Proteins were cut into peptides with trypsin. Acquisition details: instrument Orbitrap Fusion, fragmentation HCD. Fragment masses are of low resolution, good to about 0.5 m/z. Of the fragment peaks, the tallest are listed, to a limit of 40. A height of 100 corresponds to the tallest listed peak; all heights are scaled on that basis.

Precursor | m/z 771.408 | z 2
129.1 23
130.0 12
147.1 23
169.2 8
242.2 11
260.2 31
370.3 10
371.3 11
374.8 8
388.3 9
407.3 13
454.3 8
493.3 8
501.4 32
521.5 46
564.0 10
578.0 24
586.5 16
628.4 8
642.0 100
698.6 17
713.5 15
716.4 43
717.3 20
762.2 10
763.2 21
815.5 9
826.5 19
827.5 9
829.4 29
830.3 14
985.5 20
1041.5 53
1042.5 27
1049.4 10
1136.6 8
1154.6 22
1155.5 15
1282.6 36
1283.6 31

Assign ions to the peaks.
y1 147.1 | y2 260.2 | y3 388.3 | y4 501.4 | y6 713.5 | y7 826.5 | b3 407.3 | b6 716.4 | b7 829.4 | b9 1041.5 | b9^2+ 521.5 | b10 1154.6 | b10^2+ 578.0 | b11 1282.6 | b11^2+ 642.0 | b12^2+ 698.6 | y1-H2O 129.1 | y2-H2O 242.2 | y3-H2O 370.3 | y3-NH3 371.3 | b10-H2O 1136.6 | prec-H2O^2+ 762.2 | b6 isotope 717.3 | y7 isotope 827.5 | b7 isotope 830.3 | b9 isotope 1042.5 | b10 isotope 1155.5 | b11 isotope 1283.6

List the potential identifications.
SYRHGDLPDIQIK [0.99]